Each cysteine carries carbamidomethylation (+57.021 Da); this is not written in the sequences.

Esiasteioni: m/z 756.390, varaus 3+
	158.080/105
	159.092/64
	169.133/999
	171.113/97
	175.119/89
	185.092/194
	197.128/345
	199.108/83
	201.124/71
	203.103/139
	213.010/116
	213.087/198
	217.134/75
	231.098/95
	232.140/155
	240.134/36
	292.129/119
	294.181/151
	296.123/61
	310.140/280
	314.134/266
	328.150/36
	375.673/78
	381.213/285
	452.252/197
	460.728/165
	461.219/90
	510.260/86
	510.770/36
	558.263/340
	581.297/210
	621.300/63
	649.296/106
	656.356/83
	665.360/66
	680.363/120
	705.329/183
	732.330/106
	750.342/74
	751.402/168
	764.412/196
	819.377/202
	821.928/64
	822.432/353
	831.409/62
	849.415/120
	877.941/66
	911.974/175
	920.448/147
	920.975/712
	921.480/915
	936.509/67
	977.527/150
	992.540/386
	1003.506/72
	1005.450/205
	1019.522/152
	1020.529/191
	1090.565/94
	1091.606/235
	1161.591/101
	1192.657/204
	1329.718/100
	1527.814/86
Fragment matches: y2+ = 294.181; y3+ = 381.213; y4+ = 452.252; y5+ = 581.297; y6+ = 680.363; y7+ = 751.402; y8+ = 822.432; y10+ = 992.540; y11+ = 1091.606; y12+ = 1192.657; y13+ = 1329.718; y13++ = 665.360; y15+ = 1527.814; y15++ = 764.412; y16++ = 821.928; y18++ = 920.975; b2+ = 231.098; b3+ = 328.150; y13-H2O++ = 656.356; y18-H2O++ = 911.974; b2-H2O+ = 213.087; b3-H2O+ = 310.140; a2+ = 203.103; internal PV-CO = 169.133; internal VA = 171.113; internal PV = 197.128; internal TP = 199.108; internal TV = 201.124; internal PTD-H2O = 296.123; internal PTD = 314.134; internal PVPTD = 510.260; internal PTDPTH = 649.296; y18++ isotope = 921.480
Match: ETPVPTDPTHTVAVAAVEASFK, 0.99
Modifications: none | Chemical formula: C101H159N25O34 | Calculated mass: 2266.1481 Da | Measured neutral mass: 2266.148 Da

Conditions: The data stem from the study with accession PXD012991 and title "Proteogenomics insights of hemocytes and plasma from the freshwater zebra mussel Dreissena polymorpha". Source organism: Dreissena polymorpha. Proteolysis was carried out with trypsin. MS/MS acquired on Q Exactive.